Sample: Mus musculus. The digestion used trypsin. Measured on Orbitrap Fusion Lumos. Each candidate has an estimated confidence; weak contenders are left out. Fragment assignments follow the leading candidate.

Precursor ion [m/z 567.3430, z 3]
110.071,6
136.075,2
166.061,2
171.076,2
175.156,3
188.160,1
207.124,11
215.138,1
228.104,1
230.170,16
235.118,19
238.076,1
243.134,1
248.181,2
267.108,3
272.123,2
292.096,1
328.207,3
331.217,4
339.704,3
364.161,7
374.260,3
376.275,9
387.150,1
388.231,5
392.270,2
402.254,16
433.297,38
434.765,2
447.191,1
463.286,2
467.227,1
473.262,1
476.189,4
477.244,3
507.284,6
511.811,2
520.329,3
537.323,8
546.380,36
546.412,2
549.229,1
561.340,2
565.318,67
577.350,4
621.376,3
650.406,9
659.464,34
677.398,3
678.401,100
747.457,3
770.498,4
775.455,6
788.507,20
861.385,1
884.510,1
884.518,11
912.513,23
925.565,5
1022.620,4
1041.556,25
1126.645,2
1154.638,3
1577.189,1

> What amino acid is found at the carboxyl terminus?
Lysine [K].

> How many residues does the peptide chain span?
Peptide length = 11 residues.

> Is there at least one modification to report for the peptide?
Yes - a TMT 6/10/11-plex tag on the N-terminus and a TMT 6/10/11-plex tag on K11.

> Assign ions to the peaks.
- y1, 376.275
- y2, 433.297
- y3, 546.380
- y4, 659.464
- y5, 788.507
- y6, 925.565
- y6++, 463.286
- y7, 1022.620
- y7++, 511.811
- b1, 331.217
- b2, 402.254
- b3, 565.318
- b4, 678.401
- b5, 775.455
- b6, 912.513
- b7, 1041.556
- b8, 1154.638
- y5-H2O, 770.498
- a2, 374.260
- a3, 537.323
- a4, 650.406
- a5, 747.457
- a6, 884.518
- a8, 1126.645
- p-H2O+++, 561.340
- internal PH-CO, 207.124
- internal EL-CO, 215.138
- internal PH, 235.118
- internal EL, 243.134
- internal HE, 267.108
- internal PHE, 364.161
- internal LPHE, 477.244
- Imm-H, 110.071
- Imm-Y, 136.075
- whole tag, 230.170

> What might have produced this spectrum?
  [TMT6plex]-TAYLPHELLGK[TMT6plex] (0.99)

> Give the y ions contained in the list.
y1, y2, y3, y4, y5, y6 and y7.

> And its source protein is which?
Small ribosomal subunit protein mS29 (Dap3, Q9ER88), residues 314 to 324.